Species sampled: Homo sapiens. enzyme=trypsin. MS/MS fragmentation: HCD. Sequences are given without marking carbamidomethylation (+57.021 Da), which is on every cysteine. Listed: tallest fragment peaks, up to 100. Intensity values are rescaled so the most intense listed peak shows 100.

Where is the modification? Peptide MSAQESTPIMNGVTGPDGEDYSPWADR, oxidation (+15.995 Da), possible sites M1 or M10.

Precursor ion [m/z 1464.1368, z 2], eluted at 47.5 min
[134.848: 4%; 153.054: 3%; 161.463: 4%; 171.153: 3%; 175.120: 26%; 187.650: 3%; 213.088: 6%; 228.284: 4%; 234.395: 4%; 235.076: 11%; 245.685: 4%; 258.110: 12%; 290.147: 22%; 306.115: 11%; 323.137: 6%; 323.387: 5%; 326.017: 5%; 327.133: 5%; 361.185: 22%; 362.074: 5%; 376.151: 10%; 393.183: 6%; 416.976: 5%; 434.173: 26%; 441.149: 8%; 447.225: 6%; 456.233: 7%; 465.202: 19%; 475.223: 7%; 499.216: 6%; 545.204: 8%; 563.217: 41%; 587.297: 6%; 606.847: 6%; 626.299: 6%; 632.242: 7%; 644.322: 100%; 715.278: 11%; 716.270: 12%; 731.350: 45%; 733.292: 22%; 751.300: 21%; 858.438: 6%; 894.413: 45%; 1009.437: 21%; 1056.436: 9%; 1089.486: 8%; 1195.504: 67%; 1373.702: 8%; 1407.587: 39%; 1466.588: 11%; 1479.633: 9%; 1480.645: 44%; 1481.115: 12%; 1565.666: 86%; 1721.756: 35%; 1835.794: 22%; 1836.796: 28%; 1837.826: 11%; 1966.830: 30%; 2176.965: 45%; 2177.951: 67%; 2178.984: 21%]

The evidence from b(5)+ at 563.217, y(18)+ at 1966.830 and y(20)+ at 2176.965 fits M1 and not M10. The modification sits at M1, so the peptide is M[Oxidation]SAQESTPIMNGVTGPDGEDYSPWADR.

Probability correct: 0.99
Fragment matches: 175.120 -> y(1)+ +R | 290.147 -> y(2)+ +D | 361.185 -> y(3)+ +A | 644.322 -> y(5)+ +PW | 731.350 -> y(6)+ +S | 894.413 -> y(7)+ +Y | 1009.437 -> y(8)+ +D | 1195.504 -> y(10)+ +GE | 1407.587 -> y(12)+ +PD | 1565.666 -> y(14)+ +TG | 1721.756 -> y(16)+ +GV | 1835.794 -> y(17)+ +N | 1966.830 -> y(18)+ +M | 2176.965 -> y(20)+ +PI | 235.076 -> b(2)+ +M[Oxidation]S | 306.115 -> b(3)+ +A | 434.173 -> b(4)+ +Q | 563.217 -> b(5)+ +E | 751.300 -> b(7)+ +ST | 626.299 -> y(5)-H2O+ | 499.216 -> b(5)-CH4SO+ | 545.204 -> b(5)-H2O+ | 632.242 -> b(6)-H2O+ | 733.292 -> b(7)-H2O+ | 213.088 -> int(PD) | 258.110 -> int(QE) | 327.133 -> int(GPDG) | 456.233 -> int(PIMN) | 1836.796 -> y(17)+ isotope | 2177.951 -> y(20)+ isotope